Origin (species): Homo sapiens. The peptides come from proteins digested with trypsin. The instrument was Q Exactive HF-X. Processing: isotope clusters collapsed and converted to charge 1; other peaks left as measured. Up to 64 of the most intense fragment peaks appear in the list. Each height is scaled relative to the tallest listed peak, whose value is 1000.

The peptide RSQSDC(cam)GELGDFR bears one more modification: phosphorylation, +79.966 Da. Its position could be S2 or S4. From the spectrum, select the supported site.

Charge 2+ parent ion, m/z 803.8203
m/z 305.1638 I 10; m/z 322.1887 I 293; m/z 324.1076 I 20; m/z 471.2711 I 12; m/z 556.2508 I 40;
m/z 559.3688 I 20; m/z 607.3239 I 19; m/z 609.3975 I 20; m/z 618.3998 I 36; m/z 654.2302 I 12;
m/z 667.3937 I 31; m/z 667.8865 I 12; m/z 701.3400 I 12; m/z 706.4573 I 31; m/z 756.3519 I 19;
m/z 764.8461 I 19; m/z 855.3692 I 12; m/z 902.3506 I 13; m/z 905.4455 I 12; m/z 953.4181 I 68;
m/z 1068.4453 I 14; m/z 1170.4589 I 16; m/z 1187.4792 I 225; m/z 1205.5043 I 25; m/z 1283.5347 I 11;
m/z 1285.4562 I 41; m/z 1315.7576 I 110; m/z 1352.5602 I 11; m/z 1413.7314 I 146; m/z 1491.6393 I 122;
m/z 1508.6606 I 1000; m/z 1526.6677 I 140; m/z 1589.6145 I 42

Judged by b2 at 324.1076 and y11 at 1283.5347, the fit is to S2 and not to S4. Assigned site S2: RS(ph)QSDC(cam)GELGDFR.

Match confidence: 0.95
Annotation:
* 322.1887 = y2
* 1187.4792 = b11-H3PO4
* 953.4181 = y8
* 1285.4562 = b11
* 556.2508 = b5-H3PO4
* 324.1076 = b2
* 607.3239 = y5
* 1068.4453 = y9
* 902.3506 = b8-H3PO4
* 654.2302 = b5
* 1352.5602 = y12-H3PO4
* 1283.5347 = y11
* 305.1638 = y2-NH3